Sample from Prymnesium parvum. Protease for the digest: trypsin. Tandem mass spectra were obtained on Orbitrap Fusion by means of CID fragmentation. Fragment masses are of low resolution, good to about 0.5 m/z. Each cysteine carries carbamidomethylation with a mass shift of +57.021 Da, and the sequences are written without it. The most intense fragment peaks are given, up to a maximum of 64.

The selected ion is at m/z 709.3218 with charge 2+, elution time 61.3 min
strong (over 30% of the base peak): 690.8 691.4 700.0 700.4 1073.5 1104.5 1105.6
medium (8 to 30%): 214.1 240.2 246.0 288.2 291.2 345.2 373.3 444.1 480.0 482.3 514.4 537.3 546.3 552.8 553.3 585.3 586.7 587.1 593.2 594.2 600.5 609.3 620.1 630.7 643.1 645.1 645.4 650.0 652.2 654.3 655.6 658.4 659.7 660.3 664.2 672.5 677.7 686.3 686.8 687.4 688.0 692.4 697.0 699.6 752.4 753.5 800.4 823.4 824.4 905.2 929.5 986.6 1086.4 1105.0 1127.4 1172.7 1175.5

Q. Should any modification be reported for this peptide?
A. Yes, this peptide carries oxidation on M6.

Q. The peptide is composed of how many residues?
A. The peptide is 13 residues long.

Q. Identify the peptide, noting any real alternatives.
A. NMVSSM[+15.9949]FNTVSGK
Chance of being right: 99%

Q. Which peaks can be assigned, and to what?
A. b2 at 246.0 | y3 at 291.2 | b3 at 345.2 | y10++ at 537.3 | p-H2O++ at 700.0 | y7 at 752.4 | y9 at 986.6 | y10 at 1073.5 | b10 at 1127.4 | y11 at 1172.7

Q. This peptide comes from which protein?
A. UDP-glucose 6-dehydrogenase (AB1Y20_001704, A0AB34K8I3), residues 325 to 337.